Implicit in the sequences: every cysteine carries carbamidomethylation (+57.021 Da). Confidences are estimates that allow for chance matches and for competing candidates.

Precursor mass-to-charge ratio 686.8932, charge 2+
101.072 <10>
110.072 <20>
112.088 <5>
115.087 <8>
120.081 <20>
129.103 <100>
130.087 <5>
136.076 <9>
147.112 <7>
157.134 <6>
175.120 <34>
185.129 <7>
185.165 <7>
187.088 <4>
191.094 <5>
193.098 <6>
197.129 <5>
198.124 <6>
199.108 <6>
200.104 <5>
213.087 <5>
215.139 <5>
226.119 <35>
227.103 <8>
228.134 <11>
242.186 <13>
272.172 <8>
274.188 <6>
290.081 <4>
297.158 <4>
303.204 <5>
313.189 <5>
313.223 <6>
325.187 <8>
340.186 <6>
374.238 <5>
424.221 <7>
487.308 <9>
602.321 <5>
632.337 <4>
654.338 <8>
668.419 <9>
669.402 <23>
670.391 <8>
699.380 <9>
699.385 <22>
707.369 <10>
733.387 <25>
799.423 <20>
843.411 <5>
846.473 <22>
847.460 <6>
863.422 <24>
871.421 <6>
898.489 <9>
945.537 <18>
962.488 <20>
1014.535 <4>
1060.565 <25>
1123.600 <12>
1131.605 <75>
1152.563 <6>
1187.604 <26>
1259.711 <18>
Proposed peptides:
1) LKADVITEQLSR (confidence 99%)
Modifications: none | Theoretical neutral mass: 1371.7722 Da | Mass error: -0.2 ppm | Share of listed intensity explained: 30% | Cleavages seen: 8 of 11 | Organism: Streptomyces rimosus | Order not shown by the fragments: E8-S11
Peak annotations: y1 175.120, y5 632.337, y6 733.387, y7 846.473, y8 945.537, y9 1060.565, y10 1131.605, y11 1259.711, b2 242.186, b3 313.223, imm Q 101.072, imm R-NH3 112.088

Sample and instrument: The sample under study is from Streptomyces rimosus subsp. rimosus. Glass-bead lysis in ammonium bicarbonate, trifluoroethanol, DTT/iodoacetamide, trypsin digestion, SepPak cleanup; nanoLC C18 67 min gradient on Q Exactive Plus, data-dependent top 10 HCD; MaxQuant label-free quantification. Proteolysis was carried out with trypsin. Fragments with a clear isotope pattern were recalculated as singly charged ions.